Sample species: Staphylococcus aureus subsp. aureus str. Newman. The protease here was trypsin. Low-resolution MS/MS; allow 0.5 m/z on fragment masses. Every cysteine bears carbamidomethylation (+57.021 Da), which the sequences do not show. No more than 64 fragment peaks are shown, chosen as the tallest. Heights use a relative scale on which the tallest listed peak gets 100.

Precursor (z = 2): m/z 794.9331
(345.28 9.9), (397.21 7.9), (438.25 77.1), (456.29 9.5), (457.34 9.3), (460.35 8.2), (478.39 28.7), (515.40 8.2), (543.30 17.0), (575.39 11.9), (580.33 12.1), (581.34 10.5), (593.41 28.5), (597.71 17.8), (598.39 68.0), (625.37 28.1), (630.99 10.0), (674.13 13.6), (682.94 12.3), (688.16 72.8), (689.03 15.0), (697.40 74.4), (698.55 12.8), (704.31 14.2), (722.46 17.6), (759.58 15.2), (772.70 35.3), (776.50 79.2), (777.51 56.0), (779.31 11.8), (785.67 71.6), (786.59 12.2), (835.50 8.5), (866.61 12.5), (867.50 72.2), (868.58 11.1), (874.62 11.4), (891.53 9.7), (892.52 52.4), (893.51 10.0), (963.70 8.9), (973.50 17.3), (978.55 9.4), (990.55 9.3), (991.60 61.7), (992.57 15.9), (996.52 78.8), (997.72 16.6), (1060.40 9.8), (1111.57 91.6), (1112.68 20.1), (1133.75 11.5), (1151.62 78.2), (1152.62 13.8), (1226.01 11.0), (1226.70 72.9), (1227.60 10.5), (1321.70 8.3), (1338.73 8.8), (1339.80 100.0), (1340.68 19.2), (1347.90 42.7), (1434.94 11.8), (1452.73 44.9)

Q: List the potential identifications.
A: K[Label:13C(6)15N(2)]IIDDEGIVCPVSK[Label:13C(6)15N(2)] - confident

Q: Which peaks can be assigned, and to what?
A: 345.28 = b_3-H2O, 438.25 = y_4, 460.35 = b_4-H2O, 478.39 = b_4, 575.39 = b_5-H2O, 580.33 = y_5-H2O, 593.41 = b_5, 598.39 = y_5, 697.40 = y_6, 698.55 = y_6 iso1, 704.31 = b_6-H2O, 722.46 = b_6, 779.31 = b_7, 785.67 = precursor-H2O++, 867.50 = y_8, 868.58 = y_8 iso1, 892.52 = b_8, 893.51 = b_8 iso1, 973.50 = b_9-H2O, 978.55 = y_9-H2O, 991.60 = b_9, 992.57 = b_9 iso1, 996.52 = y_9, 997.72 = y_9 iso1, 1111.57 = y_10, 1112.68 = y_10 iso1, 1151.62 = b_10, 1152.62 = b_10 iso1, 1226.70 = y_11, 1227.60 = y_11 iso1, 1321.70 = y_12-H2O, 1339.80 = y_12, 1340.68 = y_12 iso1, 1452.73 = y_13

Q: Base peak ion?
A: m/z 1339.80 is identified as y_12, representing the last 12 residues (IDDEGIVCPVSK), charge 1+.

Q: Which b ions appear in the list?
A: b4, b5, b6, b7, b8, b9 and b10.

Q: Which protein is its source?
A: Glycine--tRNA ligase (glyQS, A6QHA8), residues 128 to 141.